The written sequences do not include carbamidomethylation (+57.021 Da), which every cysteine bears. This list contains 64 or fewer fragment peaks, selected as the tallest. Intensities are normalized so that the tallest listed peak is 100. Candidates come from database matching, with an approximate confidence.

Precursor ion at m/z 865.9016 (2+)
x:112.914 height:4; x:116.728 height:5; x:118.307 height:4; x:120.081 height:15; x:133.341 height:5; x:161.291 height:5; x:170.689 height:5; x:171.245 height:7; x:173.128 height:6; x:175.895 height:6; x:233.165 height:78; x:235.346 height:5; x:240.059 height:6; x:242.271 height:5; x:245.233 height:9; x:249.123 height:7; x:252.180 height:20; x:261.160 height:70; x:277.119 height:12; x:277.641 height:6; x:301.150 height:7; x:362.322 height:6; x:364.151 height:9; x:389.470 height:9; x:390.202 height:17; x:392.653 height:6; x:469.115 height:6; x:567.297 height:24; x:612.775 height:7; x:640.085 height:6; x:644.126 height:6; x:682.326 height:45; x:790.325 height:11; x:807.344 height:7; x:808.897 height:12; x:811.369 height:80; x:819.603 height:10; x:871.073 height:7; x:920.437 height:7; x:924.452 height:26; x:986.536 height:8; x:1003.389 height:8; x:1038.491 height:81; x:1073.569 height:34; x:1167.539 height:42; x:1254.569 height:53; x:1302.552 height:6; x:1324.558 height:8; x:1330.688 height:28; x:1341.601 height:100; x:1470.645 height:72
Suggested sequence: LFESSENIEDSNNPK(+8) [99%]
Modified residues: a heavy SILAC label on K15
Elemental formula: C66[13C]6H111N17[15N]2O30
Theoretical neutral mass: 1729.7886 Da
Bond coverage: 10 of 14
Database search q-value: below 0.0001
Species: Homo sapiens
Observed mass: 1729.789 Da
Annotation: {"y_12": 1341.601, "y_9": 1038.491, "y_7": 811.369, "a_2": 233.165, "y_13": 1470.645, "b_2": 261.160, "y_11": 1254.569, "y_6": 682.326, "y_10": 1167.539, "y_8": 924.452, "y_5": 567.297, "y_2": 252.180, "b_3": 390.202, "imm. F": 120.081, "internal-FE": 277.119, "b_7-NH3": 790.325, "internal-FES": 364.151, "internal-FE-CO": 249.123, "b_8": 920.437}

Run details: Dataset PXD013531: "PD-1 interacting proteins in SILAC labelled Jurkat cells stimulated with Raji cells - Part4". The specimen is from Homo sapiens. Jurkat-PD-1-OST cells mixed with SILAC heavy (Lys8/Arg10) Raji cells plus SEE, lysed in n-dodecyl-β-maltoside, Strep-Tactin affinity purification, trypsin digestion; Orbitrap Fusion Lumos HCD data-dependent acquisition. The protease here was trypsin. Spectra were acquired on Orbitrap Fusion Lumos. Where isotope peaks gave a fragment's charge, it was converted to its singly charged m/z.